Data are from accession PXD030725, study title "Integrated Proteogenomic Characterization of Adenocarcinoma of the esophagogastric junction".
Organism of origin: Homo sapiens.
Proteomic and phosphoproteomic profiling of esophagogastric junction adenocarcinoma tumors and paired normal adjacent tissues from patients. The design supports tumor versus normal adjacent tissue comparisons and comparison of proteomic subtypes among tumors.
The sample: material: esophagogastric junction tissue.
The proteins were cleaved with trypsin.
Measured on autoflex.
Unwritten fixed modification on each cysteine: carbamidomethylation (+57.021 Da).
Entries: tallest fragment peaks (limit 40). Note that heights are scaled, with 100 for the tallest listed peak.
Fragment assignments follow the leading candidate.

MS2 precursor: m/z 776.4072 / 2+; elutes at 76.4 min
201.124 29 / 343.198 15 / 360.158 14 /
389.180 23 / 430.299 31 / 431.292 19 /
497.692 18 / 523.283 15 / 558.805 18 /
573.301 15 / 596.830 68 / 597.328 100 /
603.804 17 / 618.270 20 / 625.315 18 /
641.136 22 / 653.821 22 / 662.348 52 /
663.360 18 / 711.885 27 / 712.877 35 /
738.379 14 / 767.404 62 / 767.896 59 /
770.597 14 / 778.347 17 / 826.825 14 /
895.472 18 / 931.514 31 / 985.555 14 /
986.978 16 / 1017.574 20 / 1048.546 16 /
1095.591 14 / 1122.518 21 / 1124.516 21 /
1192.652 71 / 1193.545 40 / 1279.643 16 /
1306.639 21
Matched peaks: 430.299 (y4), 895.472 (y8), 1095.591 (y10 +SI), 1192.652 (y11 +P), 596.830 (y11^2), 662.348 (y12^2 +M), 711.885 (y13^2 +V), 360.158 (b3 +EVM), 1122.518 (b10), 1193.545 (b11 +A), 1306.639 (b12 +L), 663.360 (y6-NH3), 201.124 (a2), 767.404 (precursor-H2O^2), 767.896 (precursor-NH3^2), 597.328 (y11^2+i)
Suggested sequence: EVMPSIQSLDALVK with a sodium ion in place of a proton (+21.982 Da) (unlocalised) - 0.90
Precursor neutral mass: 1550.800 Da